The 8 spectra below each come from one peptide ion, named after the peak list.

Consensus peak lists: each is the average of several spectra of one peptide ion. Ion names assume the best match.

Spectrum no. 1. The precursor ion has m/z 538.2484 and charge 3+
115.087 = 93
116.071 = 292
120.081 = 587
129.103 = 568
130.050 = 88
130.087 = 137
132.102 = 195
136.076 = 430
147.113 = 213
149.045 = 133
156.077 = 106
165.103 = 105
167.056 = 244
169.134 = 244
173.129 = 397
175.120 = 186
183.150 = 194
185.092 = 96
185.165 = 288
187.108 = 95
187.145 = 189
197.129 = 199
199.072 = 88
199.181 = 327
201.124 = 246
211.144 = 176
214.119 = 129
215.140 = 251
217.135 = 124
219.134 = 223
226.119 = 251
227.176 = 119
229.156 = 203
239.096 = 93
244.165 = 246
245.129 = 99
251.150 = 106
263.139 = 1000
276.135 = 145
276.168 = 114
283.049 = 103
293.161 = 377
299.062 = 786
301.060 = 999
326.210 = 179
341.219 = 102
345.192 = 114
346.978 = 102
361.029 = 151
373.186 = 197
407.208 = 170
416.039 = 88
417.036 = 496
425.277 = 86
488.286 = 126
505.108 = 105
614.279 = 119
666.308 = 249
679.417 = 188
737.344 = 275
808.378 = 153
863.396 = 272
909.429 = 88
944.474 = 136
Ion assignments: {"y1 +R": 175.120, "y2 +T": 276.168, "y3 +M": 407.208, "y5 +QM": 666.308, "y6 +A": 737.344, "y7 +A": 808.378, "y8 +T": 909.429}
Top hit: EDSLTSATAAQMMTR - high, 90%
Mods: none | Monoisotopic mass: 1611.7233 Da | Intensity explained: 8% | Bonds covered: 7 of 14

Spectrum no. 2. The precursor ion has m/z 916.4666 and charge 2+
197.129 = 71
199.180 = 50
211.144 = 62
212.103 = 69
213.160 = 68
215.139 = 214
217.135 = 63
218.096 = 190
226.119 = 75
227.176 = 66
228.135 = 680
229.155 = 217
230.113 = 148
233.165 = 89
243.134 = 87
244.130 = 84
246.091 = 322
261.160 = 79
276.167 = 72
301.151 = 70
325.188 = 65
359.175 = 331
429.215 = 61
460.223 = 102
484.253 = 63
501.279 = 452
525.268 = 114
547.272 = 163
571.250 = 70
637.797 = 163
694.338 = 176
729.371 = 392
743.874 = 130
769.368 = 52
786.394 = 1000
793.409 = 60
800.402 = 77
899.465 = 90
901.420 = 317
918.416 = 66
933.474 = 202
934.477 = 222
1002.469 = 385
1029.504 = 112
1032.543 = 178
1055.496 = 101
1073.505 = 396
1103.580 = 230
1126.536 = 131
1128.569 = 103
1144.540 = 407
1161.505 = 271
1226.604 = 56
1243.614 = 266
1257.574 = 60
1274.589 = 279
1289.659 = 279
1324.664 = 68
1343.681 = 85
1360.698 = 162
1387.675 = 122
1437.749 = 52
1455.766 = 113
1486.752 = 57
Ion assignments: {"y5": 547.272, "y9": 933.474, "y10 +V": 1032.543, "y11 +A": 1103.580, "y12 +W": 1289.659, "y13 +A": 1360.698, "b2 +EL": 243.134, "b7": 800.402, "b8 +V": 899.465, "y2-18": 244.130, "y13-17": 1343.681, "y15-18^2": 786.394, "b5-18": 525.268, "b13-18": 1324.664, "a2": 215.139, "internal-TQA": 301.151, "y9 13C": 934.477}
Top hit: ELTQAWAVAMALGVEDK - high, 90%
Mods: none | Monoisotopic mass: 1830.9186 Da | Intensity explained: 30% | Bonds covered: 7 of 16

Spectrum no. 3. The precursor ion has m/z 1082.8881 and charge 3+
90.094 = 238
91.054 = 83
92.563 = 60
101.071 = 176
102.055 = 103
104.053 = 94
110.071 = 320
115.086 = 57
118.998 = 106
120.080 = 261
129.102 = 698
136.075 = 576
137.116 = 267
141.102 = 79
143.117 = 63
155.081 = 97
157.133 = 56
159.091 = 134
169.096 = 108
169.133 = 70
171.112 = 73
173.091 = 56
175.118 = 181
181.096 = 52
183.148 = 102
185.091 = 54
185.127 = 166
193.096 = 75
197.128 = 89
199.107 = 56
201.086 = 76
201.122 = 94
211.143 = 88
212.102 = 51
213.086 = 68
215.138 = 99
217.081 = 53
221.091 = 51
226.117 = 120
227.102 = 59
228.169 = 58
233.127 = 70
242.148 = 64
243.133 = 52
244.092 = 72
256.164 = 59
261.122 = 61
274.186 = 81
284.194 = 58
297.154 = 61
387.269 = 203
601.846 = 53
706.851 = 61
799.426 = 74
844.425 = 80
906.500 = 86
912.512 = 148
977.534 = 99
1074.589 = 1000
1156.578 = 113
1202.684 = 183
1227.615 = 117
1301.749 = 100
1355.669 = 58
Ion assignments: {"y1 +R": 175.118, "y2 +V": 274.186, "y3 +I": 387.269, "y8": 906.500, "y9 +A": 977.534, "y10 +P": 1074.589, "y11 +K": 1202.684, "y11^2": 601.846, "y12 +V": 1301.749, "b2 +EA": 201.086, "b7": 799.426, "b8 +L": 912.512, "b10 +DE": 1156.578, "b11 +A": 1227.615, "b12 +Q": 1355.669, "b13^2 +G": 706.851, "a1": 102.055, "a2": 173.091, "internal-PA-28": 141.102, "internal-AI-28": 157.133, "internal-PA": 169.096, "internal-AI": 185.127, "internal-SL": 201.122, "internal-ES": 217.081, "internal-PAG": 226.117, "internal-VK": 228.169, "internal-GAD": 244.092, "internal-PAGA": 297.154, "imm Q": 101.071, "imm M": 104.053, "imm Y": 136.075}
Top hit: EAIRESLLDEAQGADCLMVKPAGAYLDIVR - very high, 99%
Mods: none | Monoisotopic mass: 3245.6424 Da | Intensity explained: 54% | Bonds covered: 15 of 29

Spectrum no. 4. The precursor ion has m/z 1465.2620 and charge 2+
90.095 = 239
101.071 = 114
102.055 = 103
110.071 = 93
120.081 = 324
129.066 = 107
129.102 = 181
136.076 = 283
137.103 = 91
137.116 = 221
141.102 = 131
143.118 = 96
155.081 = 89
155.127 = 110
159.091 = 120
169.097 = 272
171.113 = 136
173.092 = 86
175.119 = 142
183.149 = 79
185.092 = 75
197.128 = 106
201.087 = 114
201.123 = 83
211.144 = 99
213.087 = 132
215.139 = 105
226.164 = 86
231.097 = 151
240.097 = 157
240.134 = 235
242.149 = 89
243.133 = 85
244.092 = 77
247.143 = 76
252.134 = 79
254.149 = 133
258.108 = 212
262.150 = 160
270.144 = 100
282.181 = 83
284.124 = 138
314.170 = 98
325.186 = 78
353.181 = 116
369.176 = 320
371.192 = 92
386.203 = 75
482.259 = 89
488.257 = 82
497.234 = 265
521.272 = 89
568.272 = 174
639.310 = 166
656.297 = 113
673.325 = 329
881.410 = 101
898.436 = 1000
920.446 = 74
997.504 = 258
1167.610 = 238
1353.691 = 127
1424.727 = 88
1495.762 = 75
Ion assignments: {"y1 +R": 175.119, "y2 +S": 262.150, "y6": 673.325, "y8 +PQ": 898.436, "y9 +V": 997.504, "y11 +GI": 1167.610, "y12 +W": 1353.691, "y13 +A": 1424.727, "y14 +A": 1495.762, "b2 +EQ": 258.108, "b3 +L": 371.192, "y6-17": 656.297, "y8-17": 881.410, "b2-18": 240.097, "b3-18": 353.181, "b5-18": 521.272, "b9-18": 920.446, "a1": 102.055, "internal-PAA": 240.134, "internal-LPA": 282.181, "internal-VPQ": 325.186, "internal-PAAE": 369.176, "internal-PAAEQ": 497.234, "internal-PAAEQA": 568.272, "imm Q": 101.071, "imm W": 159.091}
Top hit: EQLPAAEQAALAQLAAWGIVPQPANESR - high, 90%
Mods: none | Monoisotopic mass: 2928.5094 Da | Intensity explained: 50% | Bonds covered: 11 of 27

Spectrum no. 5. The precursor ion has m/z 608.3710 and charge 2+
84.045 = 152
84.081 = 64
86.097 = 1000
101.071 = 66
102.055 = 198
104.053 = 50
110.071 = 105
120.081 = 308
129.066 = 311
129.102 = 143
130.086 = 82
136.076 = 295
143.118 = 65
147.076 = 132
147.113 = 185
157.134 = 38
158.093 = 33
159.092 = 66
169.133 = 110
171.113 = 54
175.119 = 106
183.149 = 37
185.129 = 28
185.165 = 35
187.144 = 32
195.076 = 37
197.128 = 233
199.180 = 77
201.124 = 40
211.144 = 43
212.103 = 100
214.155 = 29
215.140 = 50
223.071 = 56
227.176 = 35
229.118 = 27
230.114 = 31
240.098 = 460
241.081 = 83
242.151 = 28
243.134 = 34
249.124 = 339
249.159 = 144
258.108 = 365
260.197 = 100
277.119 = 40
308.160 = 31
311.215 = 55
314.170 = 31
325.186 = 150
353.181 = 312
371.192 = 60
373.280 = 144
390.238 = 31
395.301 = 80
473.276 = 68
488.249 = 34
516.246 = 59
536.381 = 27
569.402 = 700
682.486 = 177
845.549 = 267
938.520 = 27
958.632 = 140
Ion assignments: {"y1 +K": 147.113, "y2 +I": 260.197, "y3 +L": 373.280, "y5 +PV": 569.402, "y6 +I": 682.486, "y7 +Y": 845.549, "y8 +I": 958.632, "b2 +EQ": 258.108, "b3 +I": 371.192, "y1-18": 129.102, "y1-17": 130.086, "b2-18": 240.098, "b2-17": 241.081, "b3-18": 353.181, "b4-18": 516.246, "a1": 102.055, "a2": 230.114, "internal-PV-28": 169.133, "internal-IP-28": 183.149, "internal-PV": 197.128, "internal-LI-28": 199.180, "internal-IP": 211.144, "internal-QI-28": 214.155, "internal-LI": 227.176, "internal-QI": 242.151, "internal-IYI": 390.238, "internal-YIPV": 473.276, "imm E-18": 84.045, "imm K-17": 84.081, "imm L/I": 86.097, "imm Q": 101.071, "imm Y": 136.076}
Top hit: EQIYIPVLIK - very high, 99%
Mods: none | Monoisotopic mass: 1214.7275 Da | Intensity explained: 68% | Bonds covered: 7 of 9

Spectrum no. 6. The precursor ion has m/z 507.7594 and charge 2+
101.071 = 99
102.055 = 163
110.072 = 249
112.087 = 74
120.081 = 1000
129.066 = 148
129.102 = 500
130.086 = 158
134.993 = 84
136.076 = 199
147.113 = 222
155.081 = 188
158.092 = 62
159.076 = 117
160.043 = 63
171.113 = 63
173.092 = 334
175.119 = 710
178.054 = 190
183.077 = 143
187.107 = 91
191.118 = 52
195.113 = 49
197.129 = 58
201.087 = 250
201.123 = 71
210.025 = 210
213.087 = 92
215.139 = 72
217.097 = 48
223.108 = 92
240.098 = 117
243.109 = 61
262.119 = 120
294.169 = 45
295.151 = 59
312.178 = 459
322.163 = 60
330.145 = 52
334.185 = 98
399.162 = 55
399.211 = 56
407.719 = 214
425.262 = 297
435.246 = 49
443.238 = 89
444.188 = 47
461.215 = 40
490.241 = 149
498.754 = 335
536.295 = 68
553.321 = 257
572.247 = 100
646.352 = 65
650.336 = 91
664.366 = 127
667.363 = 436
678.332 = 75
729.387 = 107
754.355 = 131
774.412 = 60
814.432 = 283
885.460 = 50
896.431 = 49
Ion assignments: {"y1 +R": 175.119, "y2 +H": 312.178, "y3 +I": 425.262, "y4 +Q": 553.321, "y5 +N": 667.363, "y5^2": 334.185, "y6 +F": 814.432, "y6^2": 407.719, "y7^2 +A": 443.238, "b2 +EA": 201.087, "y1-17": 158.092, "y2-18": 294.169, "y2-17": 295.151, "y4-17": 536.295, "y5-17": 650.336, "b2-18": 183.077, "b3-18": 330.145, "b4-18": 444.188, "b5-18": 572.247, "a1": 102.055, "a2": 173.092, "p-18^2": 498.754, "internal-NQ": 243.109, "internal-FN": 262.119, "internal-AFNQ": 461.215, "imm Q": 101.071, "imm H": 110.072, "imm R-17": 112.087, "imm F": 120.081}
Top hit: EAFNQIHR - very high, 99%
Mods: none | Monoisotopic mass: 1013.5043 Da | Intensity explained: 61% | Bonds covered: 7 of 7

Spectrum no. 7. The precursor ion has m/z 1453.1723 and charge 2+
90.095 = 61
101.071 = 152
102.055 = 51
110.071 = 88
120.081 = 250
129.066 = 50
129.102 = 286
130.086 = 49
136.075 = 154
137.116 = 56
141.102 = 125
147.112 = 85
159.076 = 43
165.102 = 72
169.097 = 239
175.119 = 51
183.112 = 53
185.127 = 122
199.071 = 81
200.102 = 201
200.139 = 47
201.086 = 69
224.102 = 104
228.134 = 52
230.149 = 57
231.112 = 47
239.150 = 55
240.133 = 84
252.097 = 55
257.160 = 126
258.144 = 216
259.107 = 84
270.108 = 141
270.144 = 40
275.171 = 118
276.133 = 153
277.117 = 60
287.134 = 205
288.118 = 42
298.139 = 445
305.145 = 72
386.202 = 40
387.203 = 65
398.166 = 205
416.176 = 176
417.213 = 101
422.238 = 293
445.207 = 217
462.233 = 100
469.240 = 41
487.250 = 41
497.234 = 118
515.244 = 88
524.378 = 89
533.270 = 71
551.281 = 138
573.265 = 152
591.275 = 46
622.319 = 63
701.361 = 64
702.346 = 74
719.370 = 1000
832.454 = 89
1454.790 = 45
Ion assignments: {"y1 +K": 147.112, "y2 +Q": 275.171, "y3 +F": 422.238, "y4 +E": 551.281, "y5 +A": 622.319, "y6 +P": 719.370, "y7 +I": 832.454, "b3 +ESA": 288.118, "b4 +Q": 416.176, "b5 +V": 515.244, "y1-18": 129.102, "y1-17": 130.086, "y2-18": 257.160, "y2-17": 258.144, "y4-18": 533.270, "y6-18": 701.361, "y6-17": 702.346, "b2-18": 199.071, "b3-18": 270.108, "b4-18": 398.166, "b5-18": 497.234, "a1": 102.055, "a5": 487.250, "internal-PA-28": 141.102, "internal-SA": 159.076, "internal-PA": 169.097, "internal-AQ": 200.102, "internal-QV-28": 200.139, "internal-AE": 201.086, "internal-QV": 228.134, "internal-TK": 230.149, "internal-EF-18": 259.107, "internal-FQ": 276.133, "internal-EF": 277.117, "internal-SAQ": 287.134, "internal-PAE": 298.139, "internal-SAQV": 386.202, "internal-PAEF": 445.207, "internal-PAEFQ": 573.265, "imm Q": 101.071, "imm F": 120.081, "imm Y": 136.075}
Top hit: ESAQVFDTKGNESDVYSSEIPAEFQK - high, 90%
Mods: none | Monoisotopic mass: 2904.3301 Da | Intensity explained: 81% | Bonds covered: 10 of 25

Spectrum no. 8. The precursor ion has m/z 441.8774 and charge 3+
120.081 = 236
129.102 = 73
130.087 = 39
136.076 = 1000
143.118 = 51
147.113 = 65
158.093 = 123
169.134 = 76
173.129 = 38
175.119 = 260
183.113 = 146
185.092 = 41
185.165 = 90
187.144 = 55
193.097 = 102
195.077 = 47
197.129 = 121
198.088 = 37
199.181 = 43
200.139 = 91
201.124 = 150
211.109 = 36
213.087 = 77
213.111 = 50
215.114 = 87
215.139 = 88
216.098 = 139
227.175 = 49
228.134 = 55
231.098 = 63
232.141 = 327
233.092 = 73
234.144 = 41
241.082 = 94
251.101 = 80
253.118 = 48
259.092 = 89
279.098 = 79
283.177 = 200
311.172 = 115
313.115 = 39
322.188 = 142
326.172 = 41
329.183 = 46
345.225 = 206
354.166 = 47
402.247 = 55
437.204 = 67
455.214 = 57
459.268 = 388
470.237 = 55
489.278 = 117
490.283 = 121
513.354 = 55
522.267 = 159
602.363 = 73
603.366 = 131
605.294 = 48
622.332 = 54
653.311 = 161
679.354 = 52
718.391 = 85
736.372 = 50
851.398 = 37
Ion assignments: {"y1 +R": 175.119, "y2 +G": 232.141, "y3 +I": 345.225, "y4 +N": 459.268, "y5 +Y": 622.332, "y6 +G": 679.354, "y7 +G": 736.372, "y8 +N(+0.98)": 851.398, "b2 +EE": 259.092, "y1-17": 158.093, "y2-17": 215.114, "b2-18": 241.082, "b3-18": 354.166, "b4-18": 455.214, "a2": 231.098, "internal-LT-28": 187.144, "internal-LT-18": 197.129, "internal-NI-28": 200.139, "internal-LT": 215.139, "internal-NI": 228.134, "imm Y": 136.076}
Top hit: EELTN(+0.98)GGYNIGR - very high, 99%
Mods: deamidation on N5 | Monoisotopic mass: 1322.6103 Da | Intensity explained: 48% | Bonds covered: 9 of 11

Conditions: Biological source: Escherichia coli. These are HCD spectra.